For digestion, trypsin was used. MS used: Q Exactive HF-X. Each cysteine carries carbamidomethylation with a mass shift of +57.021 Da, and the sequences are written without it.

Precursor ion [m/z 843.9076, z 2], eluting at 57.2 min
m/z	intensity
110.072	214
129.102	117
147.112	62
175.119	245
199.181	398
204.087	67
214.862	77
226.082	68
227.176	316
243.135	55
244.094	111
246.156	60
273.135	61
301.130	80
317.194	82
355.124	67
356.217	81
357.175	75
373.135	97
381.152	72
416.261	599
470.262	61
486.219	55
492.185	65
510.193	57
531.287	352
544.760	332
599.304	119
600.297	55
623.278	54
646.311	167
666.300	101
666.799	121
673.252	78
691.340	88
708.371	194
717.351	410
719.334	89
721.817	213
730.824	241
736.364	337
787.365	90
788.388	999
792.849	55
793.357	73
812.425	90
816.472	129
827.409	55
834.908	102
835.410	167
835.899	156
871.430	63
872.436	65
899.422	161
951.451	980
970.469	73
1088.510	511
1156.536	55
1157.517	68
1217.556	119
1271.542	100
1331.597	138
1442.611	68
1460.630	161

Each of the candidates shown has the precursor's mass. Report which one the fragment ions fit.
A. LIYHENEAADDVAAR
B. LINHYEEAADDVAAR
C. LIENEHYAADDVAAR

Answer: C
A count of matched b and y ions gives 16 for A, 16 for B and 26 for C.

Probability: 99%
Ions assigned: 175.119 is y1, 246.156 is y2, 317.194 is y3, 416.261 is y4, 531.287 is y5, 646.311 is y6, 717.351 is y7, 788.388 is y8, 951.451 is y9, 1088.510 is y10, 544.760 is y10²⁺, 1217.556 is y11, 1331.597 is y12, 666.300 is y12²⁺, 1460.630 is y13, 730.824 is y13²⁺, 787.365 is y14²⁺, 227.176 is b2, 356.217 is b3, 470.262 is b4, 599.304 is b5, 736.364 is b6, 899.422 is b7, 970.469 is b8, 1156.536 is b10, 1271.542 is b11, 721.817 is y13-H2O²⁺, 719.334 is b6-NH3, 199.181 is a2, 708.371 is a6, 871.430 is a7, 834.908 is precursor-H2O²⁺, 226.082 is internal EN-H2O, 243.135 is internal IE, 244.094 is internal EN, 273.135 is internal HY-CO, 301.130 is internal HY, 355.124 is internal ENE-H2O, 357.175 is internal IEN, 373.135 is internal ENE, 381.152 is internal NEH, 486.219 is internal IENE, 510.193 is internal ENEH, 110.072 is imm H, 666.799 is y12²⁺ 13C, 835.410 is precursor-H2O²⁺ 13C, 872.436 is a7 13C